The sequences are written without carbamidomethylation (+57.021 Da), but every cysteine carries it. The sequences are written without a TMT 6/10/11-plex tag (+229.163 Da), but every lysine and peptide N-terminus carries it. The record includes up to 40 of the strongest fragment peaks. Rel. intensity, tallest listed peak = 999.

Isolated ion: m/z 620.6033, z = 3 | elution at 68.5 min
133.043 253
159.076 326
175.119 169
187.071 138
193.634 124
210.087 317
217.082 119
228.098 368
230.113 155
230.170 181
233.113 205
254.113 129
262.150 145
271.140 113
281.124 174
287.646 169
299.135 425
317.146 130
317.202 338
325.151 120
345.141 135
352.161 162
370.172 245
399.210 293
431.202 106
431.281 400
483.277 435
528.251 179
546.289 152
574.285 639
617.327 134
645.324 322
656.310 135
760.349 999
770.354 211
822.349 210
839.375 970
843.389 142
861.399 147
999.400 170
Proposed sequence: SPCADTCS[Dehydrated]NQEHSR (prob. 0.90)
Modified residues: dehydration on S8
Calculated monoisotopic mass: 1858.7889 Da
Bonds covered: 12 of 13
Protein: Mucin-5AC (MUC5AC, P98088)
Residues: 349-362
Precursor neutral mass: 1858.788 Da
Ions assigned: 175.12 (y1), 262.15 (y2), 399.21 (y3), 528.25 (y4), 656.31 (y5), 770.35 (y6), 839.38 (y7), 999.40 (y8), 317.20 (b1), 574.29 (b3), 645.32 (b4), 760.35 (b5), 861.40 (b6), 822.35 (y7-NH3), 843.39 (b6-H2O), 546.29 (a3), 617.33 (a4), 159.08 (int(AD-CO)), 187.07 (int(AD)), 217.08 (int(DT)), 133.04 (imm(C(cam))), 230.17 (tag ion)

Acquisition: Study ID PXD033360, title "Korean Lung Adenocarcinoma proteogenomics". Sample species: Homo sapiens. Conditions of this sample: material: lung tissue; clinical group: never-smoker lung adenocarcinoma without EGFR or ALK alteration; extract: tryptic peptides, high-pH reversed-phase fraction, global proteome; fraction: 11. The protease used was trypsin. These are HCD spectra acquired on Q Exactive.